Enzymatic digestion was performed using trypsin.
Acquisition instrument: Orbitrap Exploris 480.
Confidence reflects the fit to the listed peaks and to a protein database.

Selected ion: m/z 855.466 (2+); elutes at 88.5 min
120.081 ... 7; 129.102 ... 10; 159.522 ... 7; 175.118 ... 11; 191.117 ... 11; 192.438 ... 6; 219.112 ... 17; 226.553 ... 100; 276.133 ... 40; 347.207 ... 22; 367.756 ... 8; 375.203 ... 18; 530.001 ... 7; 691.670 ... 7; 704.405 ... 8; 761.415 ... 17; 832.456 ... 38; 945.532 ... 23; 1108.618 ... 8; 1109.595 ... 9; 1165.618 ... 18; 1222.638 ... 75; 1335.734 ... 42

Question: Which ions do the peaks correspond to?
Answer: [(120.081, "imm F"), (175.118, "y1"), (191.117, "a2"), (219.112, "b2"), (276.133, "b3"), (347.207, "a4"), (375.203, "b4"), (704.405, "y6"), (761.415, "y7"), (832.456, "y8"), (945.532, "y9"), (1108.618, "y10"), (1165.618, "y11"), (1222.638, "y12"), (1335.734, "y13")]

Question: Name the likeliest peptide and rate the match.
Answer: AFGVLGGYIAGSETLVR, very high, 99%

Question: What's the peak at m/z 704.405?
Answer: That peak, m/z 704.405, is y6: the last 6 residues (SETLVR), charge 1+.

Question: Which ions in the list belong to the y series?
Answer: y1, y6, y7, y8, y9, y10, y11, y12 and y13.

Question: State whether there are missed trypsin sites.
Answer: It has none.